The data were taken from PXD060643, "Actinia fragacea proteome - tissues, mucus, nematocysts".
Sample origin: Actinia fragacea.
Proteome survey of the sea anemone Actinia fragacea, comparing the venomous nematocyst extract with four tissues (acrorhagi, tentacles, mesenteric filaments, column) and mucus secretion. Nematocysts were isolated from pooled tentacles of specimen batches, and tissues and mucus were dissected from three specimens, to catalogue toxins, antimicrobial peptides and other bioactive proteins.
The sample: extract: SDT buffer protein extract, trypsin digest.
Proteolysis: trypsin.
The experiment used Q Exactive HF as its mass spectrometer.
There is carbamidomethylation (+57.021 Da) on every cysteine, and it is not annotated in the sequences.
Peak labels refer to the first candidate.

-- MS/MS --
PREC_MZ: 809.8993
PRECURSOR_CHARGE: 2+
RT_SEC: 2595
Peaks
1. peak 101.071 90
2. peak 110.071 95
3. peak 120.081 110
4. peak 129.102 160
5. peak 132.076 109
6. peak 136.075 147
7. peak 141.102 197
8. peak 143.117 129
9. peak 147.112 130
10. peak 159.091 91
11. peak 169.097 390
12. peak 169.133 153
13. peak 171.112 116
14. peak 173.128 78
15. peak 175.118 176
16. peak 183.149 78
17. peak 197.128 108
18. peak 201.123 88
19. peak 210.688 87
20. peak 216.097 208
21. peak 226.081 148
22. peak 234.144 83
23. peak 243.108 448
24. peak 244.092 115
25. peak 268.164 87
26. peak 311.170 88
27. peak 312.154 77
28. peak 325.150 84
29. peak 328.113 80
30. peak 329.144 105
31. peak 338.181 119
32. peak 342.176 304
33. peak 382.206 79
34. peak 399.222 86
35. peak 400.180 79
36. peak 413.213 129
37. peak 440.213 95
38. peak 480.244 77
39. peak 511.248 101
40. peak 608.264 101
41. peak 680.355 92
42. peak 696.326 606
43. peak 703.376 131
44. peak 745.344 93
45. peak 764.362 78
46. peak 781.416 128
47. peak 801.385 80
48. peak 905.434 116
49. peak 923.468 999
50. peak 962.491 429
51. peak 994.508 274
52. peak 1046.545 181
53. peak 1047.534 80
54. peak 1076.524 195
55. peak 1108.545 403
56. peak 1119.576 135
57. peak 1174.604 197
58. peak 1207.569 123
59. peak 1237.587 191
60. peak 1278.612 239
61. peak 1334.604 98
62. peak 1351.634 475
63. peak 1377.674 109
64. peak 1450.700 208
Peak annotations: 175.118 (y1 +R), 338.181 (y2 +Y), 923.468 (y7), 994.508 (y8 +A), 1108.545 (y9 +N), 1237.587 (y10 +E), 1351.634 (y11 +N), 1450.700 (y12 +V), 169.097 (b2 +AP), 268.164 (b3 +V), 382.206 (b4 +N), 511.248 (b5 +E), 696.326 (b7 +NA), 1334.604 (y11-NH3), 608.264 (b6-NH3), 141.102 (a2), 801.385 (parent-NH3^2), 169.133 (internal PV-CO), 197.128 (internal PV), 216.097 (internal NE-CO), 226.081 (internal NE-H2O), 244.092 (internal NE), 311.170 (internal PVN), 440.213 (internal PVNE), 120.081 (imm F), 136.075 (imm Y)
Best candidate: APVNENAPNFNIYR [weak]; else APVNENAPNFNLYR [weak]
These differ only by I and L, which have the same mass.